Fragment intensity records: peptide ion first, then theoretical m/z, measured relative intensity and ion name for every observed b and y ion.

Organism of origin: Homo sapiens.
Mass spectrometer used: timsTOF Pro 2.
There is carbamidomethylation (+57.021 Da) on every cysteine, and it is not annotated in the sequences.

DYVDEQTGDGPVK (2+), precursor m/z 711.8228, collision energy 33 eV
- 279.098 | 100 b2
- 378.166 | 44 b3
- 400.255 | 45 y4
- 493.193 | 25 b4
- 515.282 | 28 y5
- 572.304 | 50 y6
- 622.235 | 54 b5
- 673.352 | 37 y7
- 750.294 | 63 b6
- 801.410 | 92 y8
- 851.342 | 14 b7
- 930.453 | 29 y9
- 1023.390 | 32 b9
- 1045.480 | 58 y10
- 1144.548 | 28 y11

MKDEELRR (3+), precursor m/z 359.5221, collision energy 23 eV
- 222.656 | 13 y3(2+)
- 287.177 | 11 y4(2+)
- 331.220 | 5 y2
- 351.698 | 25 y5(2+)
- 375.170 | 9 b3
- 409.212 | 78 y6(2+)
- 444.304 | 8 y3
- 473.259 | 100 y7(2+)
- 573.347 | 13 y4
- 633.255 | 8 b5
- 702.389 | 13 y5
- 817.416 | 20 y6

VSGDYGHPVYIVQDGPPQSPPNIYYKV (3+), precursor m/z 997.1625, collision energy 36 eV
- 246.181 | 27 y2
- 409.245 | 69 y3
- 497.274 | 55 y8(2+)
- 538.246 | 39 b10(2+)
- 572.308 | 62 y4
- 579.241 | 30 b6
- 594.788 | 57 b11(2+)
- 644.322 | 39 b12(2+)
- 653.346 | 33 y11(2+)
- 685.392 | 25 y5
- 701.872 | 100 y12(2+)
- 708.351 | 46 b13(2+)
- 716.300 | 37 b7
- 730.383 | 68 y13(2+)
- 765.865 | 12 b14(2+)
- 787.896 | 34 y14(2+)
- 794.376 | 32 b15(2+)
- 842.902 | 42 b16(2+)
- 851.925 | 68 y15(2+)
- 891.428 | 60 b17(2+)
- 896.488 | 39 y7
- 901.460 | 40 y16(2+)
- 912.421 | 11 b9
- 955.458 | 30 b18(2+)
- 958.002 | 40 y17(2+)
- 993.540 | 49 y8
- 998.974 | 41 b19(2+)
- 1075.484 | 7 b10
- 1080.572 | 23 y9
- 1153.048 | 34 b22(2+)
- 1188.568 | 24 b11
- 1209.590 | 26 b23(2+)
- 1287.637 | 12 b12
- 1305.684 | 11 y11
- 1372.653 | 12 b25(2+)
- 1373.679 | 6 y24(2+)
- 1402.737 | 6 y12
- 1415.695 | 12 b13
- 1574.785 | 6 y14
- 1587.744 | 14 b15

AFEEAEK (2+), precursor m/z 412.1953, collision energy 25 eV
- 219.113 | 6 b2
- 276.155 | 11 y2
- 347.193 | 10 y3
- 348.155 | 1 b3
- 476.235 | 24 y4
- 477.198 | 4 b4
- 548.235 | 3 b5
- 605.278 | 100 y5
- 677.278 | 3 b6
- 752.346 | 44 y6

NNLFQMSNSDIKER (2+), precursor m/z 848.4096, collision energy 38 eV
- 342.177 | 80 b3
- 489.246 | 100 b4
- 747.400 | 75 y6
- 861.442 | 77 y7
- 948.474 | 33 y8
- 1079.515 | 61 y9
- 1207.574 | 49 y10
- 1354.642 | 17 y11